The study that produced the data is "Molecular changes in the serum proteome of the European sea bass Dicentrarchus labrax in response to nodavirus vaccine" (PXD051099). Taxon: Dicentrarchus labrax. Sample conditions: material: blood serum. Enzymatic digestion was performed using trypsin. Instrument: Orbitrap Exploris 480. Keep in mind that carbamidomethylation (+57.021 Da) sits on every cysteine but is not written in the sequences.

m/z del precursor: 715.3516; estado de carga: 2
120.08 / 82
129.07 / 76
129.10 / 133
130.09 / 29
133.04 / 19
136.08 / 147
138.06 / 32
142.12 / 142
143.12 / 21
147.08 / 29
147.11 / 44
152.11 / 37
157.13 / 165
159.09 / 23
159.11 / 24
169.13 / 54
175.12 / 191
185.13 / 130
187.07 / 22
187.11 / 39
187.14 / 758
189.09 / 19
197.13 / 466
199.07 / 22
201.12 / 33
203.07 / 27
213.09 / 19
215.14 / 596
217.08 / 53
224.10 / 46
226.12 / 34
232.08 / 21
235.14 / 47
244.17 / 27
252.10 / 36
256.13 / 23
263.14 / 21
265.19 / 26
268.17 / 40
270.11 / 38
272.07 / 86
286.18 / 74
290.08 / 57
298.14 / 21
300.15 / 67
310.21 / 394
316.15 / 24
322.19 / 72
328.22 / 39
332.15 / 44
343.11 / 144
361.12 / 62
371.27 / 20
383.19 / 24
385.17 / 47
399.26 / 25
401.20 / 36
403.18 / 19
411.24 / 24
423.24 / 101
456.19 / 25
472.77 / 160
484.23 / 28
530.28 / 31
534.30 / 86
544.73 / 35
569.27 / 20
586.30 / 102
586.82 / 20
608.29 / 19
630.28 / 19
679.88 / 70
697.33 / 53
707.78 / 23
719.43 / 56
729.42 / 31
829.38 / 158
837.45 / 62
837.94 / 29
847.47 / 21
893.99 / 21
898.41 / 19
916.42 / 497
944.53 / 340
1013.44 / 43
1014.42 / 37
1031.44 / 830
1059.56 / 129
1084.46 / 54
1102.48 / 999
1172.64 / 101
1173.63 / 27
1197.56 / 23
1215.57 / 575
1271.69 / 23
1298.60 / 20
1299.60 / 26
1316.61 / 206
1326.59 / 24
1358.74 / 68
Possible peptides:
  ITLADSDQYTFR - 99%
Mods: none
Chemical formula: C63H96N16O22
Error: +0.1 ppm
Matched intensity: 69%
Protein: Alpha-2-macroglobulin (LOC127362918, A0A8P4G962)
Precursor neutral mass: 1428.689 Da
Fragment annotation: 175.12 (y(1)+), 322.19 (y(2)+), 423.24 (y(3)+), 586.30 (y(4)+), 829.38 (y(6)+), 916.42 (y(7)+), 1031.44 (y(8)+), 1102.48 (y(9)+), 1215.57 (y(10)+), 608.29 (y(10)++), 1316.61 (y(11)+), 215.14 (b(2)+), 328.22 (b(3)+), 399.26 (b(4)+), 569.27 (y(4)-NH3+), 697.33 (y(5)-NH3+), 898.41 (y(7)-H2O+), 1013.44 (y(8)-H2O+), 1014.42 (y(8)-NH3+), 1084.46 (y(9)-H2O+), 1197.56 (y(10)-H2O+), 1298.60 (y(11)-H2O+), 197.13 (b(2)-H2O+), 310.21 (b(3)-H2O+), 187.14 (a(2)+), 371.27 (a(4)+), 157.13 (int LA-CO), 185.13 (int LA), 187.07 (int AD), 203.07 (int DS), 268.17 (int TLA-H2O), 286.18 (int TLA), 300.15 (int LAD), 120.08 (Imm-F), 136.08 (Imm-Y), 1299.60 (y(11)-H2O+ 13C)